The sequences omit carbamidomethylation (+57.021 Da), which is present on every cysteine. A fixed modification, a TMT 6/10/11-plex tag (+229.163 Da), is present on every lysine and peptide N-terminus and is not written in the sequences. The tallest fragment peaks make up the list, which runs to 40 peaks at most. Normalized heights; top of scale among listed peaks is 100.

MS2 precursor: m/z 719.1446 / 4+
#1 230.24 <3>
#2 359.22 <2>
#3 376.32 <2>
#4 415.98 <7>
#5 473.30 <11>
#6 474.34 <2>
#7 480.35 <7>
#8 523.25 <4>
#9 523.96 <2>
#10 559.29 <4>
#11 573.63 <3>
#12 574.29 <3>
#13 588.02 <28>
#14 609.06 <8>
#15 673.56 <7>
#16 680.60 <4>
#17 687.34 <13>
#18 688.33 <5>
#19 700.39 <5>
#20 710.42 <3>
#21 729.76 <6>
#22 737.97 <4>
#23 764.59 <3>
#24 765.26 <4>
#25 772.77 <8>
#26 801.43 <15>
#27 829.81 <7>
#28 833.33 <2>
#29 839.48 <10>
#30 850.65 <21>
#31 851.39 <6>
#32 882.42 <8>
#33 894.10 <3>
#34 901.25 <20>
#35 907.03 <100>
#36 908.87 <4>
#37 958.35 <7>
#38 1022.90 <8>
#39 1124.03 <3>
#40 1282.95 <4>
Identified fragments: y1 +K = 376.32; y2 +P = 473.30; y3(2+) +K = 415.98; y4(2+) +E = 480.35; y7(2+) +GAE = 609.06; y8(2+) +E = 673.56; y9(2+) +E = 737.97; y11(2+) +PQ = 850.65; y14(3+) +EKE = 772.77; y16(3+) +AE = 839.48; b3 +EAE = 559.29; b5(2+) +EK = 523.25; b6(2+) +E = 588.02; b8(2+) +PQ = 700.39; b15(3+) = 801.43; y2 iso1 = 474.34
First choice: EAEEKEPQEEGAEEKPK
Conf.: almost certain
Could also be: none in contention
Intensity explained: 39% | Cleavages seen: 11 of 16 | Species: Paratrimastix pyriformis | Observed mass: 2872.549 Da

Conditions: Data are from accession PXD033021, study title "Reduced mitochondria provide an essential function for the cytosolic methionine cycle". Origin (species): Paratrimastix pyriformis. Sample conditions: material: cells; tmt channels: differential centrifugation subcellular fractions (LOPIT). Proteolysis was carried out with trypsin. The instrument in this experiment was Orbitrap Fusion; ions were fragmented by CID. Expect fragment mass errors of up to 0.5 m/z.